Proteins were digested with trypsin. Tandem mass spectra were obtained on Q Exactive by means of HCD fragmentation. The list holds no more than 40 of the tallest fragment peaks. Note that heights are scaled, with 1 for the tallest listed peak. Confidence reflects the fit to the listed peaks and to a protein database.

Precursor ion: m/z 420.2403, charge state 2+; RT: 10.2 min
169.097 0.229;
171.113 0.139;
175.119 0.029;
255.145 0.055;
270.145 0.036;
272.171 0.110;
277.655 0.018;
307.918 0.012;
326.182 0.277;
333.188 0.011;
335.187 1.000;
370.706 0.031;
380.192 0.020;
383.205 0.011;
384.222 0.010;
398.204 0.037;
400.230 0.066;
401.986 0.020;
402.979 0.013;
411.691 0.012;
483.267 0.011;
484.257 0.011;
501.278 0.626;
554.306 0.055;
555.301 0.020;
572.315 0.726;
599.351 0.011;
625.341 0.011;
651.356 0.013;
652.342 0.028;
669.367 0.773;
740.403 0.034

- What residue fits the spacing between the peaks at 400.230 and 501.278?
  Gap 101.048: threonine (T), residue mass 101.048.

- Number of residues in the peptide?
  The peptide is 8 residues long.

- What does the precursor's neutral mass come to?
  838.466 Da, found by subtracting 1.00728 from the m/z and multiplying the difference by 2.

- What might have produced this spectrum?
  1. VAPATQPR 99%

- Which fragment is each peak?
  335.19 = y6²⁺ | 669.37 = y6 | 572.32 = y5 | 501.28 = y4 | 326.18 = y6-H2O²⁺ | 169.10 = int(AP) | 171.11 = b2 | 272.17 = y2 | 400.23 = y3 | 255.15 = y2-NH3 | 554.31 = y5-H2O | 398.20 = int(PATQ) | 270.15 = int(PAT) | 740.40 = y7 | 370.71 = y7²⁺ | 175.12 = y1 | 652.34 = y6-NH3 | 277.66 = y5-H2O²⁺ | 651.36 = y6-H2O | 483.27 = y4-H2O | 383.21 = y3-NH3

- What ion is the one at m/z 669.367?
  Identity of m/z 669.367: y6 - the last 6 residues (PATQPR), charge 1+.

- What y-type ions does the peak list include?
  y1, y2, y3, y4, y5, y6 and y7.

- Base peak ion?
  The annotation at m/z 335.187 is y6²⁺, which stands for the last 6 residues (PATQPR), charge 2+.

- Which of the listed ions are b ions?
  b2.